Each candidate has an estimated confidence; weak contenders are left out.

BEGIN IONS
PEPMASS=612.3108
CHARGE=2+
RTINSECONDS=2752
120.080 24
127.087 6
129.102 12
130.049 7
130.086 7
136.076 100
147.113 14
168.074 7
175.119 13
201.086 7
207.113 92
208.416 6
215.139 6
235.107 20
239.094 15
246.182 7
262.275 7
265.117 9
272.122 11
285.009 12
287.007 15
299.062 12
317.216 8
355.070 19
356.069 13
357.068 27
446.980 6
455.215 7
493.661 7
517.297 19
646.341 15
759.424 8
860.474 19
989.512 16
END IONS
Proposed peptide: AYETLEAEAVK
Match confidence: 0.99
Also possible: nothing close
Calculated monoisotopic mass: 1222.6081 Da
Precursor error: -0.9 ppm
Bond coverage: 8 of 10
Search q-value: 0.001
From protein: Myosin VIIa (PTSG_00762, F2TXE3)
Observed mass: 1222.607 Da
Interpreted peaks: y(1)-H2O = 129.102; y(1)-NH3 = 130.086; imm. Y = 136.076; y(1) = 147.113; int. EA = 201.086; a(2) = 207.113; int. TL = 215.139; b(2) = 235.107; y(2) = 246.182; int. AEA = 272.122; y(3) = 317.216; y(5) = 517.297; y(6) = 646.341; y(7) = 759.424; y(8) = 860.474; y(9) = 989.512

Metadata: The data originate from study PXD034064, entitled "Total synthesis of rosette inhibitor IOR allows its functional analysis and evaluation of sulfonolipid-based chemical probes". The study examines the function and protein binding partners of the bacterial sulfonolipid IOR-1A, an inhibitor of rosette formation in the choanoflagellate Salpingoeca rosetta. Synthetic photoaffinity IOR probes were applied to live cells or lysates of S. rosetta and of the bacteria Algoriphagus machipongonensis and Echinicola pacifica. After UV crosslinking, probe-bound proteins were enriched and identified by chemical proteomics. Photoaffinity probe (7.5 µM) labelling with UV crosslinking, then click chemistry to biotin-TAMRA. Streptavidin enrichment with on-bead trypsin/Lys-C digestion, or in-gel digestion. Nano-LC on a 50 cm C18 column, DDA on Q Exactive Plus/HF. Digest: trypsin.